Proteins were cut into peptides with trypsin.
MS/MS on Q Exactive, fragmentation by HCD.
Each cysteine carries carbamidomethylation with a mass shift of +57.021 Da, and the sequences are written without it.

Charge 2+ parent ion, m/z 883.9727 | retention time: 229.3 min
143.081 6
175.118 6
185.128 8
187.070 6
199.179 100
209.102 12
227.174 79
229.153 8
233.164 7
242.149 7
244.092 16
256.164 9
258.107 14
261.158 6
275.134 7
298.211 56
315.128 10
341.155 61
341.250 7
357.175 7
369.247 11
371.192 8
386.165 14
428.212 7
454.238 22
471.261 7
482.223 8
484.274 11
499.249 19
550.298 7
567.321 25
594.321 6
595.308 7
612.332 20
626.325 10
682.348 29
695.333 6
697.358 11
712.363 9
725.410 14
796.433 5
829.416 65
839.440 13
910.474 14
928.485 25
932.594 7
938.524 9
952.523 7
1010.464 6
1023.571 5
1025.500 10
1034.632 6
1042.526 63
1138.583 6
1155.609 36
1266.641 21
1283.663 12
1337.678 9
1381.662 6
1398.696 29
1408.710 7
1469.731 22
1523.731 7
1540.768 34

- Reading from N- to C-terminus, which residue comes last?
  Asparagine (N)

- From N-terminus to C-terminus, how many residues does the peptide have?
  The peptide has 16 residues.

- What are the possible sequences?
  LIAADQLNVFDLLHAN
How sure: firm, 99%

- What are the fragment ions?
  199.179 a2, 227.174 b2, 829.416 y7, 1042.526 y9, 341.155 y3, 298.211 b3, 1155.609 y10, 1540.768 y14, 1398.696 y12, 682.348 y6, 567.321 y5, 928.485 y8, 454.238 y4, 1469.731 y13, 1266.641 y11-NH3, 612.332 b6, 244.092 int(DQ), 725.410 b7, 258.107 int(AAD), 910.474 y8-H2O, 386.165 int(AADQ), 1283.663 y11, 209.102 int(HA), 369.247 b4, 484.274 b5, 315.128 int(ADQ), 1025.500 y9-NH3, 256.164 int(IAA), 938.524 b9, 185.128 int(IA), 371.192 int(IAAD), 1523.731 y14-NH3, 357.175 int(DQL), 550.298 y5-NH3, 595.308 b6-NH3, 242.149 int(QL), 428.212 int(ADQL), 341.250 a4, 143.081 int(AA), 594.321 b6-H2O, 1381.662 y12-NH3, 1138.583 y10-NH3, 187.070 y2-NH3